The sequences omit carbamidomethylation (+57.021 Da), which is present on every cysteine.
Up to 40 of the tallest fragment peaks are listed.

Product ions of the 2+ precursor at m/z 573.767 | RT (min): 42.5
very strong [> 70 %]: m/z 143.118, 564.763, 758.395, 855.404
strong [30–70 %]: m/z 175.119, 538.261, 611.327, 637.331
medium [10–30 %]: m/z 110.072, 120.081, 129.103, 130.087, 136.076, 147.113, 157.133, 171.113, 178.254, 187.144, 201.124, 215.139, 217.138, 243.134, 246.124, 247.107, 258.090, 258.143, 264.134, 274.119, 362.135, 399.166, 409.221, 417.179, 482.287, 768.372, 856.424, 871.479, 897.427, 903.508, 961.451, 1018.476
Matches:
- QYSMVEAYR, probability 0.99
Formula: C50H75N13O16S
Calculated monoisotopic mass: 1145.5175 Da
Share of listed intensity explained: 42%
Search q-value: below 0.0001
Measured neutral mass: 1145.519 Da
Peak assignments: 136.08: imm(Y), 175.12: y1, 264.13: a2, 274.12: b2-H2O, 362.14: b3-NH3, 409.22: y3, 538.26: y4, 564.76: parent-H2O++, 637.33: y5, 768.37: y6, 855.40: y7, 1018.48: y8

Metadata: Species: Moorella thermoacetica ATCC 39073. The sample: strain: ATCC 39073. Proteins were proteolysed with trypsin. MS/MS on Orbitrap Fusion Lumos, fragmentation by HCD.